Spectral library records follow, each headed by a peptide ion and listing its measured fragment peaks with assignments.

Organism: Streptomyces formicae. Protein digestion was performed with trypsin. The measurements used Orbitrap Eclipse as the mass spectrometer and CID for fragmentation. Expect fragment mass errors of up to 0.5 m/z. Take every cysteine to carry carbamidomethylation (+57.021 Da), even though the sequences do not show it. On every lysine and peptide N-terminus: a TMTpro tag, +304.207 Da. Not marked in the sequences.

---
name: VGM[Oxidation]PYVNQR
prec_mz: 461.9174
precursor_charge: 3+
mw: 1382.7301
productMz: [230.16,233.13,258.66,272.57,299.65,303.26,304.08,304.62,305.16,323.09,335.17,353.04,360.16,364.08,376.27,381.82,388.30,388.67,389.19,389.71,404.23,405.14,409.25,417.25,420.66,421.22,426.80,430.28,434.69,435.27,435.94,440.52,440.97,444.05,445.06,452.73,453.28,455.61,484.20,484.78,515.87,516.26,517.16,557.47,561.83,562.29,572.20,604.44,607.29,608.32,609.33,612.90,614.39,614.80,615.73,679.35,748.46,762.28,764.45,765.46,766.48,767.36,776.43,777.38]
rel: [25,87,103,30,17,20,22,708,128,22,177,92,17,18,42,25,72,1000,333,30,141,42,73,275,556,158,77,36,502,128,80,256,173,157,426,145,99,68,174,46,24,446,83,19,20,24,19,17,36,636,157,19,21,46,25,50,18,23,21,42,41,28,517,218]
label: [null,null,"y4++",null,null,null,null,"b3++",null,null,null,"b4++",null,null,"a1",null,null,"y6++",null,null,"b1","b1 isotope",null,"y3",null,null,null,null,"b5++",null,null,null,null,null,null,null,null,null,"b6++",null,null,"y4","y4 isotope",null,null,null,null,null,null,"b3","b3 isotope",null,null,null,null,"y5",null,null,null,null,null,null,"y6","y6 isotope"]
Conf.: firm, 99%

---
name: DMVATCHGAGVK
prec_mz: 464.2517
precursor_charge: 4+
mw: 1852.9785
productMz: [226.16,258.11,259.03,274.66,305.14,323.17,325.12,325.67,337.23,361.10,378.45,387.15,388.18,389.32,390.27,396.19,402.18,402.53,411.69,422.09,429.12,429.61,433.28,433.84,435.51,437.59,437.97,443.22,446.23,447.23,451.35,452.29,453.14,453.56,455.25,458.48,504.96,516.88,522.32,523.39,527.98,528.43,548.59,551.24,552.19,560.23,567.20,593.78,594.30,602.85,603.38,616.45,617.79,618.35,618.90,619.42,624.37,624.80,643.92,650.27,652.82,653.48,669.42,670.47]
rel: [61,100,78,113,149,171,58,208,674,156,68,105,86,96,98,105,218,178,754,175,262,206,201,261,308,218,181,419,640,393,1000,210,340,235,875,209,61,61,122,80,87,60,65,435,86,74,362,466,60,533,182,72,125,100,94,60,180,71,204,153,819,76,152,289]
label: ["y1++",null,null,null,null,null,null,null,null,null,null,null,null,null,null,null,null,null,null,null,null,null,"y1-H2O",null,"y10+++",null,null,null,null,null,"y1","y1 isotope",null,null,null,null,null,"y7++",null,null,null,null,null,"b2","b2 isotope","b7++","y8++",null,null,"y9++",null,null,null,null,null,null,"b9++",null,null,"b3","b10++ or y10++",null,null,null]
Conf.: firm, 99%

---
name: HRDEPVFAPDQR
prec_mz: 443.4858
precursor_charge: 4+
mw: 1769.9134
productMz: [258.09,258.58,293.62,303.11,313.95,337.60,346.80,347.21,353.82,354.14,364.27,364.78,367.20,367.77,370.65,373.43,373.83,386.66,395.85,396.29,397.60,404.13,406.78,418.12,419.18,419.65,421.11,428.25,432.26,432.80,434.14,434.68,435.14,437.61,438.74,449.70,451.34,490.42,515.23,516.16,519.25,519.75,520.23,530.24,538.04,538.62,538.98,539.53,552.37,553.34,559.84,560.38,560.79,586.33,587.47,590.31,593.28,593.86,627.26,628.84,629.39,711.40,729.38,733.33]
rel: [394,72,102,38,29,98,65,29,88,47,36,25,147,25,32,30,146,24,214,56,24,25,133,50,106,1000,44,27,45,23,126,138,37,28,40,23,82,26,550,97,27,308,120,62,61,34,55,29,76,35,50,86,39,99,27,66,487,198,53,394,190,24,31,45]
label: ["y4++",null,"y5++","y2",null,null,null,null,null,null,null,null,"y6++",null,null,null,null,null,null,null,null,null,null,"y3",null,"b8+++",null,null,null,null,null,null,null,null,null,null,null,null,"y4","y4 isotope",null,"b6++",null,null,null,null,null,null,null,null,null,null,null,"y5",null,null,"b7++",null,null,"b8++",null,null,null,"y6"]
Conf.: firm, 99%

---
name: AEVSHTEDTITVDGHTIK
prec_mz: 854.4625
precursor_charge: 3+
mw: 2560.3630
productMz: [451.33,478.76,487.88,564.44,587.27,587.92,604.34,628.80,629.36,637.87,665.50,680.29,685.34,685.92,694.29,694.85,722.93,735.91,736.43,744.89,745.47,772.55,785.40,785.93,794.26,802.48,819.54,828.35,836.49,839.99,842.67,859.52,948.96,949.52,956.54,974.55,975.54,990.45,999.42,1046.98,1047.48,1055.90,1056.48,1073.58,1173.55,1174.63,1175.70,1192.61,1193.61,1194.15,1194.66,1195.13,1201.10,1201.61,1202.09,1202.59,1203.05,1203.55,1204.07,1387.65,1388.73,1569.83,1587.84,1702.83]
rel: [361,89,198,259,167,199,79,501,149,283,338,75,297,127,180,196,87,1000,367,201,81,164,341,201,95,151,147,83,199,72,523,185,140,123,126,896,275,94,126,98,81,172,109,194,181,345,102,76,98,99,94,86,145,127,79,197,203,182,240,91,73,90,86,112]
label: ["y1",null,"y6++","y2","b8++",null,"b3","b9-H2O++",null,"b9++","y3",null,"b10-H2O++",null,"b10++",null,null,"b11-H2O++",null,"b11++",null,null,"b12-H2O++ or y4-NH3",null,"b12++","y4",null,"b5",null,null,null,"y5","b15++",null,"y6-H2O","y6","y6 isotope","b16-H2O++","b16++","b17-H2O++",null,"b17++",null,"y7","b8","y8","y8 isotope",null,null,null,null,null,null,null,null,null,null,null,null,"b10",null,"b12-H2O","b12","b13"]
Conf.: firm, 99%